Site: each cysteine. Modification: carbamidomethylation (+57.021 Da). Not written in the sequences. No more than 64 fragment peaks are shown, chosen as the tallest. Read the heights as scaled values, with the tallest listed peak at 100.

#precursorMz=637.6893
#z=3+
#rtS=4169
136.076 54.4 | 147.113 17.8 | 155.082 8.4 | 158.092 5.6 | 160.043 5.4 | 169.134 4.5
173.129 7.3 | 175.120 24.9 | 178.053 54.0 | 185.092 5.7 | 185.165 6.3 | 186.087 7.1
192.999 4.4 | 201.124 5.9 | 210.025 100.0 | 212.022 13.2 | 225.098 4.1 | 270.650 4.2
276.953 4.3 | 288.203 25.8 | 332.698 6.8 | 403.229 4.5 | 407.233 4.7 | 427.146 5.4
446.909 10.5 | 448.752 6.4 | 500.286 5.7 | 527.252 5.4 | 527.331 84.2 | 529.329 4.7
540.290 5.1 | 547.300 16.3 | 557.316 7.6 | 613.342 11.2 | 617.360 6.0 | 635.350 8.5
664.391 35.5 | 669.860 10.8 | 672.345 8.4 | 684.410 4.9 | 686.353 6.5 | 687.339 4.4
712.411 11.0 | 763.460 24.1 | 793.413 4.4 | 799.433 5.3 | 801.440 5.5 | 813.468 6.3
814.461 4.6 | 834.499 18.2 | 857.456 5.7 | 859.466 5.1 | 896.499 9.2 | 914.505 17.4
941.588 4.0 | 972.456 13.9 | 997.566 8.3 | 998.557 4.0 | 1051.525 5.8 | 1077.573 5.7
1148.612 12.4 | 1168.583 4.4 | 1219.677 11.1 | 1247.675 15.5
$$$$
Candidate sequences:
1) RLQGTGVTTYAVHPGVVR (99%)
Explained intensity: 50%; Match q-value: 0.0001; Protein match: Retinol dehydrogenase 12 (RDH12, Q96NR8); Location: 217-234; Taxon: Homo sapiens; Neutral mass: 1910.046 Da; Order not shown by the fragments: R1-G6, P14-V17
What each peak is: 175.120 [y1 +R] | 527.331 [y5] | 664.391 [y6 +H] | 332.698 [y6^2+] | 763.460 [y7 +V] | 834.499 [y8 +A] | 997.566 [y9 +Y] | 613.342 [b6] | 712.411 [b7 +V] | 813.468 [b8 +T] | 407.233 [b8^2+] | 914.505 [b9 +T] | 1077.573 [b10 +Y] | 1148.612 [b11 +A] | 1247.675 [b12 +V] | 158.092 [y1-NH3] | 669.860 [y13-NH3^2+] | 896.499 [b9-H2O] | 448.752 [b9-H2O^2+] | 1219.677 [a12] | 155.082 [internal PG] | 173.129 [internal VT-CO] | 186.087 [internal QG] | 201.124 [internal VT] | 136.076 [immonium Y]

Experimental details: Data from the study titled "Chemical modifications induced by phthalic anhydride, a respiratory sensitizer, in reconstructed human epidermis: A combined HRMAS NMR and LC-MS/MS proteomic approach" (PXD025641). Sample: Homo sapiens. Experimental condition: material: reconstructed human epidermis; treatment: phthalic anhydride (13C). The proteins had been digested by trypsin. Instrument = Q Exactive HF.